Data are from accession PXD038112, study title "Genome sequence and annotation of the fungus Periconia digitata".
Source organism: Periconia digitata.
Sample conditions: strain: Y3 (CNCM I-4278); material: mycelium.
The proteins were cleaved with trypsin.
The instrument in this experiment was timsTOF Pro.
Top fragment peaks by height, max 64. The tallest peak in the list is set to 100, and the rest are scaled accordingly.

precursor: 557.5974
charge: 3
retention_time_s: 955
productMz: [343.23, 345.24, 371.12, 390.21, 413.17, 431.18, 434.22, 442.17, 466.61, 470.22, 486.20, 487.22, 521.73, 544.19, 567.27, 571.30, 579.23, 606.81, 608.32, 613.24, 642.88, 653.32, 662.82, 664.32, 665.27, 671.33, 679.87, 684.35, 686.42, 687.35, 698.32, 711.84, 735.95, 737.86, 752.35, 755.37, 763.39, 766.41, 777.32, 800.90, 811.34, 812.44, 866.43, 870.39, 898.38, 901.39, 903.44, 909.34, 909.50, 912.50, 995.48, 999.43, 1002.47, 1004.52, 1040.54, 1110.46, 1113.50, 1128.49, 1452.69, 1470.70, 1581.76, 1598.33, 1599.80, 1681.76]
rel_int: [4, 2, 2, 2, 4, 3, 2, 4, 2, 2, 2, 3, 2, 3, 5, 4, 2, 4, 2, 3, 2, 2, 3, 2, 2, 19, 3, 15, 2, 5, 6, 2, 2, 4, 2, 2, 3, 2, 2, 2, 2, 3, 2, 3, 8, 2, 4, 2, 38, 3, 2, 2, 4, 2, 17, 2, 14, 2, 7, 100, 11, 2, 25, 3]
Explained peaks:
| m/z | ion |
|---|---|
| 343.23 | y_3 |
| 684.35 | y_6 |
| 812.44 | y_7 |
| 909.50 | y_8 |
| 1040.54 | y_9 |
| 571.30 | y_10^2 |
| 606.81 | y_11^2 |
| 671.33 | y_12^2 |
| 1470.70 | y_13 |
| 662.82 | y_12-NH3^2 |
| 1452.69 | y_13-H2O |
| 613.24 | b_6-H2O |
| 470.22 | internal KPED |
| 567.27 | internal PKPED |
| 664.32 | internal PKPEDP |
Call: AEEEATMPKPEDPVK
Reliability: secure
Also possible: none close
Modified residues: none; Molecular formula: C71H115N17O27S; Monoisotopic mass: 1669.7869 Da; Precursor mass error: -9.9 ppm; Explained intensity: 56%; Backbone bonds with an ion: 9 of 14; Source protein: Calnexin (PDIGIT_LOCUS5204, A0A9W4U9Y6); Protein positions: 440-454; Protein's organism: Periconia digitata; Measured neutral mass: 1669.770 Da